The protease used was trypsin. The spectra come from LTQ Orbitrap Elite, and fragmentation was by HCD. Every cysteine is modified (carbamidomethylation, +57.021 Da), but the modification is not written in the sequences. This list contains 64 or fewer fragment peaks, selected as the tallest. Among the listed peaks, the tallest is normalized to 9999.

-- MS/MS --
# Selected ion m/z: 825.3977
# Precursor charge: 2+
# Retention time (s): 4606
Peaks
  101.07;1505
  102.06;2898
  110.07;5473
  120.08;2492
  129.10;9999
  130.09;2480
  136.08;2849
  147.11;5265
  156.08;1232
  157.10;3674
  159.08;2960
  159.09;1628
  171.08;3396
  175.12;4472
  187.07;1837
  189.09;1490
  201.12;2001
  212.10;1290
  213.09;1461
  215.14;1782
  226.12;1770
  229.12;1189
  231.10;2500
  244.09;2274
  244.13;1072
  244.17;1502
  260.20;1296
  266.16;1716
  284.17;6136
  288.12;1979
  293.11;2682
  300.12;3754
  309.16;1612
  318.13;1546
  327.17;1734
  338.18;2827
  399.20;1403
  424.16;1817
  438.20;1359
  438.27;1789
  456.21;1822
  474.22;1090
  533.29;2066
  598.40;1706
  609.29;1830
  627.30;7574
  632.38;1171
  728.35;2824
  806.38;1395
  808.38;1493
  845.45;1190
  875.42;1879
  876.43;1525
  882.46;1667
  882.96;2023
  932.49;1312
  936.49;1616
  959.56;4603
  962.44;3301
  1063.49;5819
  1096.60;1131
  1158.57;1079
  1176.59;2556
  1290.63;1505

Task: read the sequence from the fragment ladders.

Precursor m/z = 825.3977, charge = 2+, neutral mass = 1648.781 Da.

Here is the y series, read from the C-terminus and starting from water plus a proton (19.018):
y1 147.11: +128.09 = K
y2 284.17: +137.06 = H
y3 399.20: +115.03 = D
y5 627.30: +228.10 = a gap that could be D + L/I, or E + V, or M + P, or N + N
y6 728.35: +101.05 = T
y7 875.42: +147.07 = F
y8 962.44: +87.02 = S
y9 1063.49: +101.05 = T
y10 1176.59: +113.10 = L/I
Remaining mass between the last y ion and MH+: 473.20 = residues not identified by this step

b series | from N-terminus | start H+ (1.007):
b? 157.10: +156.09 = a gap that could be R, or G + V
b? 244.13: +87.03 = S
b? 474.22: +230.09 = a gap that could be E + T, or M + V

Combined: {156.09}S{230.09}LTSFT{228.10}DHK. These steps give only the mass of each gap. Each L may be isoleucine.

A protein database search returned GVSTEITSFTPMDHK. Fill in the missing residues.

- GV: calculated 156.090, observed 156.09
- TE: calculated 230.090, observed 230.09
- PM: calculated 228.093, observed 228.10
Total: 1648.777 Da calculated, 1648.781 Da from the precursor.

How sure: 99%
Interpreted peaks: 147.11 [y1], 284.17 [y2], 399.20 [y3], 627.30 [y5], 728.35 [y6], 875.42 [y7], 962.44 [y8], 1063.49 [y9], 1176.59 [y10], 157.10 [b2], 244.13 [b3], 474.22 [b5], 130.09 [y1-NH3], 266.16 [y2-H2O], 609.29 [y5-H2O], 1158.57 [y10-H2O], 226.12 [b3-H2O], 327.17 [b4-H2O], 456.21 [b5-H2O], 129.10 [a2], 171.08 [internal-ST-H2O], 189.09 [internal-ST], 213.09 [internal-TE-H2O], 215.14 [internal-IT], 231.10 [internal-TE], 300.12 [internal-STE-H2O], 318.13 [internal-STE], 102.06 [E immonium], 110.07 [H immonium], 120.08 [F immonium]